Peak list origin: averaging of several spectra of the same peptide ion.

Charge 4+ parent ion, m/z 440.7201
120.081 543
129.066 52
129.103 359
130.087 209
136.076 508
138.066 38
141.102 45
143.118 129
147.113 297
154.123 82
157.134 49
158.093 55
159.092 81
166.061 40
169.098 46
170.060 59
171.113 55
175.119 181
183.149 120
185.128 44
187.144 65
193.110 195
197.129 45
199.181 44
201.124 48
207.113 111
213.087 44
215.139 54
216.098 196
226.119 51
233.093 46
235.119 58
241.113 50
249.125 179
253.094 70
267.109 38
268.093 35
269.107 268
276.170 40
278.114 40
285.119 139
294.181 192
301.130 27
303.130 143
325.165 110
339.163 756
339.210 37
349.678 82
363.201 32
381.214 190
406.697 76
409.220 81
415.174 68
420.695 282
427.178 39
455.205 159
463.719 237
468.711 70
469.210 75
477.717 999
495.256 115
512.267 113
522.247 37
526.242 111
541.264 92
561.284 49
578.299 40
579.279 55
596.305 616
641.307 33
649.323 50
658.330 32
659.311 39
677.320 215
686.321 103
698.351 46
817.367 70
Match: HMTGLHYNPITNSFK (prob. 99%)
Formula: C79H118N22O22S
Share of listed intensity explained: 71%
Assigned peaks:
m/z 147.113: y1
m/z 294.181: y2
m/z 381.214: y3
m/z 495.256: y4
m/z 596.305: y5
m/z 269.107: b2
m/z 427.178: b4
m/z 677.320: b6
m/z 339.163: b6^2
m/z 420.695: b7^2
m/z 477.717: b8^2
m/z 526.242: b9^2
m/z 129.103: y1-H2O
m/z 130.087: y1-NH3
m/z 276.170: y2-H2O
m/z 363.201: y3-H2O
m/z 578.299: y5-H2O
m/z 579.279: y5-NH3
m/z 522.247: b5-H2O
m/z 659.311: b6-H2O
m/z 468.711: b8-H2O^2
m/z 241.113: a2
m/z 649.323: a6
m/z 143.118: GL-CO internal
m/z 171.113: GL internal
m/z 187.144: IT-CO internal
m/z 197.129: IT-H2O internal
m/z 215.139: IT internal
m/z 216.098: TN internal
m/z 233.093: MT internal
m/z 278.114: YN internal
m/z 285.119: TNS-H2O internal
m/z 301.130: HY internal
m/z 303.130: TNS internal
m/z 409.220: TGLH internal
m/z 415.174: HYN internal
m/z 120.081: immonium F
m/z 136.076: immonium Y
m/z 469.210: b8-H2O^2 isotope

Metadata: Organism of origin: Escherichia coli. Fragmentation method: HCD.